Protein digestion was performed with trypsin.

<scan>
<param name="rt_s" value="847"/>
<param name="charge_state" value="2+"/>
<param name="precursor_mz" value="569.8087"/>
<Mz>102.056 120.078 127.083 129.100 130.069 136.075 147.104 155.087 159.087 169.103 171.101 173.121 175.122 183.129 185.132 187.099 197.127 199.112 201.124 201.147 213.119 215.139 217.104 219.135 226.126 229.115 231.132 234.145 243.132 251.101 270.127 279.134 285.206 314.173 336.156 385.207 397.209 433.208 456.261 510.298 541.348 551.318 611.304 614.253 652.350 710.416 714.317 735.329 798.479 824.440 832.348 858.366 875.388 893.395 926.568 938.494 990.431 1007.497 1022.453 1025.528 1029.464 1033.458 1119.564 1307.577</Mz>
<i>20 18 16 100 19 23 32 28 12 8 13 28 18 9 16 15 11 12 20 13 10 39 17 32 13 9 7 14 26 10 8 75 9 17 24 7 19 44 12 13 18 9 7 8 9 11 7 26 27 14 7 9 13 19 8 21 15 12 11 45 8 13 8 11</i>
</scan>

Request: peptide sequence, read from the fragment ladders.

The precursor at m/z 569.8087, charge 2+, has a neutral mass of 1137.603 Da.

Start at 19.018 (water plus a proton) and follow the y series from the C-terminus:
y2 234.145: +215.127 = possibly K + S
y3 397.209: +163.064 = Y
y4 510.298: +113.089 = L/I
y6 710.416: +200.118 = possibly L/I + S, or T + V
y8 938.494: +228.078 = possibly M + P, or N + N
y9 1025.528: +87.034 = S
MH+ minus the last y ion: 113.08 = L/I

These singly charged ions give only part of the sequence: LS<228.078><200.118>LY<215.127>. Mass does not tell L from I, so L stands for either.

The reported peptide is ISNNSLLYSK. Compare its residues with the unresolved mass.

228.078 = NN (calculated 228.086)
200.118 = SL (calculated 200.116)
215.127 = SK (calculated 215.127)
The peptide's calculated mass is 1137.603 Da.

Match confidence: 0.99
Annotation: y2+ = 234.145; y3+ = 397.209; y4+ = 510.298; y6+ = 710.416; y8+ = 938.494; y9+ = 1025.528; b2+ = 201.124; immonium Y = 136.075